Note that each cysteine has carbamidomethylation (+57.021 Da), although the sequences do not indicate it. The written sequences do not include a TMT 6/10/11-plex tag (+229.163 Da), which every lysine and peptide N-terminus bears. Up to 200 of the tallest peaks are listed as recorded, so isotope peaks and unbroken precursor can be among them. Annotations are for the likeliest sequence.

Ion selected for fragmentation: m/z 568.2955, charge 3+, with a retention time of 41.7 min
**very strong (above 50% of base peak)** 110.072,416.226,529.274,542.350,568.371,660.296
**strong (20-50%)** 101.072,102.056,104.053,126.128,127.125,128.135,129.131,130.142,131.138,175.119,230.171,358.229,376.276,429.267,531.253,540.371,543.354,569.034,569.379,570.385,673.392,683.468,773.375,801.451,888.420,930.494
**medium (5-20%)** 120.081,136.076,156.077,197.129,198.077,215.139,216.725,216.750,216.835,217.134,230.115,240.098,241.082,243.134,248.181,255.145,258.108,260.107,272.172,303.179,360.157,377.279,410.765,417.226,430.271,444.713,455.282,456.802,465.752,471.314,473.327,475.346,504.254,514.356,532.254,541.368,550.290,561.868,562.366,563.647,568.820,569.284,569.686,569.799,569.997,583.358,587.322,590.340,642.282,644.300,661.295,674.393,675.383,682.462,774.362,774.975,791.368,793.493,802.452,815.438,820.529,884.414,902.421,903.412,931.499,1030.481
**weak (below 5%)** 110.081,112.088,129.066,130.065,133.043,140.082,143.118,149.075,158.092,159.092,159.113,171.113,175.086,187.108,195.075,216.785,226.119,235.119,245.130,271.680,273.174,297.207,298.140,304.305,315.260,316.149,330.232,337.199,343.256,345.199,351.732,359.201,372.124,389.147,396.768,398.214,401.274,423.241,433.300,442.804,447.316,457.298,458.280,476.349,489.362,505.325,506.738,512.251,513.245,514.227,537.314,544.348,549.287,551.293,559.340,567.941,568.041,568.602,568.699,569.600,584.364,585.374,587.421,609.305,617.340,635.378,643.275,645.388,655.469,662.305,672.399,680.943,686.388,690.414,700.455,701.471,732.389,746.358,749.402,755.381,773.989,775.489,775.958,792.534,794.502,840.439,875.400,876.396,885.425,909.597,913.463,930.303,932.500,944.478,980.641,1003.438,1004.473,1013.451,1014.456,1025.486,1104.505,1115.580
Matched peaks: 101.072 imm. Q; 102.056 imm. E; 104.053 imm. M; 112.088 imm. R-NH3; 126.128 reporter ion; 127.125 reporter ion; 128.135 reporter ion; 129.131 reporter ion; 130.142 reporter ion; 131.138 reporter ion; 158.092 y1-NH3; 175.119 y1; 215.139 int. EL-CO; 230.115 int. QE-CO; 230.171 intact tag; 240.098 int. QE-H2O; 243.134 int. EL; 245.130 int. LM; 255.145 y2-NH3; 258.108 int. QE; 260.107 int. MQ; 272.172 y2; 273.174 y2 isotope; 330.232 a1; 358.229 b1; 359.201 y3; 389.147 int. MQE; 398.214 y4-H2O; 401.274 a2; 416.226 y4; 417.226 y4 isotope; 429.267 b2; 430.271 b2 isotope; 506.738 y9-H2O²⁺; 513.245 y5-H2O; 514.227 y5-NH3; 514.356 a3; 531.253 y5; 532.254 y5 isotope; 542.350 b3; 543.354 b3 isotope; 642.282 y6-H2O; 643.275 y6-NH3; 660.296 y6; 661.295 y6 isotope; 673.392 b4; 674.393 b4 isotope; 773.375 y7; 801.451 b5; 802.452 b5 isotope; 884.414 y8-H2O; 902.421 y8; 913.463 b6-NH3; 930.494 b6; 931.499 b6 isotope; 932.500 b6 2nd isotope; 1013.451 y9-NH3; 1014.456 y9-NH3 isotope; 1030.481 y9
Ranking:
#1 QALMQELEDGSPR, probability 0.99
Modifications: only the fixed ones | Formula: C68[13C]4H120N19[15N]O25S | Monoisotopic mass: 1701.8559 Da | Share of listed intensity explained: 47% | From protein: Somatotropin (Gh1, P01244) | Position in protein: 146-158 | Species: Rattus norvegicus | Cleavage: one end was not made by the enzyme | Residues whose order the peaks leave open: none

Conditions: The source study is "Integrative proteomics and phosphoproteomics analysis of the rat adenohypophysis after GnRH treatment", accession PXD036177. Sample: Rattus norvegicus. The study asks how gonadotropin-releasing hormone (GnRH) stimulation changes protein abundance and protein phosphorylation in the rat adenohypophysis, in relation to FSH synthesis and secretion. Male rats received a GnRH analog (gonadorelin) or served as negative controls, three pooled replicates per group. Samples were TMT-labelled, combined, fractionated by high-pH HPLC and analysed for the proteome and an IMAC-enriched phosphoproteome. The sample: material: adenohypophysis; multiplexed conditions: negative control and GnRH (gonadorelin) treated. Cleavage enzyme: trypsin. Instrument and fragmentation method: Q Exactive HF, HCD.